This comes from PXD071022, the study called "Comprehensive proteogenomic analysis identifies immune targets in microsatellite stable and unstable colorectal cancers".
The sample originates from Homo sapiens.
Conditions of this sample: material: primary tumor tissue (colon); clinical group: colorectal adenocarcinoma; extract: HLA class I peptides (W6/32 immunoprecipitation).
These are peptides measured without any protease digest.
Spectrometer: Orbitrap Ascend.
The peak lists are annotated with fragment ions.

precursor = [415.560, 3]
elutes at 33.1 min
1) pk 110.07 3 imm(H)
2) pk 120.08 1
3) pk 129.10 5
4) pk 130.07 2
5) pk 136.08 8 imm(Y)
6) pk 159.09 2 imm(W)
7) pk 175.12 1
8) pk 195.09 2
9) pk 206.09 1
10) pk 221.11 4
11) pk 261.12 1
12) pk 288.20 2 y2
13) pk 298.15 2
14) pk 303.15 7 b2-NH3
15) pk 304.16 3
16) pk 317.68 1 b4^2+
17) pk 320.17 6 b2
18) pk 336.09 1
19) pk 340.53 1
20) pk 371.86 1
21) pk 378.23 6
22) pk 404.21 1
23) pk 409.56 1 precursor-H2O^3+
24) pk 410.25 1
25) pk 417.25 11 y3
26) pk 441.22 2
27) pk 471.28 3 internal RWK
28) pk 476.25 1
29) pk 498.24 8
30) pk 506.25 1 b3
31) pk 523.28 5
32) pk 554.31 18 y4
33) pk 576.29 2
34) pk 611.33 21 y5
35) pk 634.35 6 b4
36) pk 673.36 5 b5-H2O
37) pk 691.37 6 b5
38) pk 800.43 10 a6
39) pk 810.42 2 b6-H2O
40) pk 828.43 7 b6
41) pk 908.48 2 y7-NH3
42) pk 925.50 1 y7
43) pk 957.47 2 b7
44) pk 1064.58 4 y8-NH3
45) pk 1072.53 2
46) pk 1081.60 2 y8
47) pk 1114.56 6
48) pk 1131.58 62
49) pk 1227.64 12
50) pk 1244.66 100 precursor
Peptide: YRWKGHERL [secure]
Chemical formula: C57H85N19O13 | Calculated monoisotopic mass: 1243.6574 Da | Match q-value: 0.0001 | From protein: LLGL scribble cell polarity complex component 2 (LLGL2, Q6P1M3) | Precursor neutral mass: 1243.658 Da | Order taken from the database: R8-L9